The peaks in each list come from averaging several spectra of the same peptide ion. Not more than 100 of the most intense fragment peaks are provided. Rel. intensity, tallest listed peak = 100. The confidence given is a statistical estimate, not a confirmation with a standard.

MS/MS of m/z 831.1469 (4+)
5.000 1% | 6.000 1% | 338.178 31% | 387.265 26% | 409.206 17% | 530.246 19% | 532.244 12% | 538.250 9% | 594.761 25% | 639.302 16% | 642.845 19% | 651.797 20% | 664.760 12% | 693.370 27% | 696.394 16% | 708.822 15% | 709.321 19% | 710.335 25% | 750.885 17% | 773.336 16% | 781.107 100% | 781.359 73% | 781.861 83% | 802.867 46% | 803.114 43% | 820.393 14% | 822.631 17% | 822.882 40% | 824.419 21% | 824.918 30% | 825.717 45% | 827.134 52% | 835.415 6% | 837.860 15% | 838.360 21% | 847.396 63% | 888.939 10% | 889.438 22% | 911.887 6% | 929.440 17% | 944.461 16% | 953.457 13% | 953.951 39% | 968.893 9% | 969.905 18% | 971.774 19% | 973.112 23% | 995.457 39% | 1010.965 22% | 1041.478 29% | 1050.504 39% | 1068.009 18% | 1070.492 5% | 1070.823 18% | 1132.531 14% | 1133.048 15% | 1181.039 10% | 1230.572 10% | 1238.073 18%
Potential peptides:
* LSHAETAHPDELDEEFDTFPTSRPPDLVR [high]
Mods: none | Elemental formula: C145H217N39O51 | Intensity explained: 62% | Cleavages seen: 20 of 28
Peak annotations: 387.265 -> y3; 696.394 -> y6; 642.845 -> y11 2+; 693.370 -> y12 2+; 750.885 -> y13 2+; 824.419 -> y14 2+; 888.939 -> y15 2+; 953.457 -> y16 2+; 1010.965 -> y17 2+; 1238.073 -> y21 2+; 825.717 -> y21 3+; 971.774 -> y25 3+; 995.457 -> y26 3+; 781.107 -> y27 4+; 802.867 -> y28 4+; 338.178 -> b3; 538.250 -> b5; 639.302 -> b6; 710.335 -> b7; 847.396 -> b8; 944.461 -> b9; 530.246 -> b10 2+; 594.761 -> b11 2+; 708.822 -> b13 2+; 773.336 -> b14 2+; 837.860 -> b15 2+; 968.893 -> b17 2+; 1181.039 -> y20-NH3 2+; 709.321 -> b13 2+ M+1; 781.359 -> y27 4+ M+1; 803.114 -> y28 4+ M+1; 824.918 -> y14 2+ M+1; 838.360 -> b15 2+ M+1

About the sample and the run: The origin of the sample is Zea mays. Fragmentation = CID.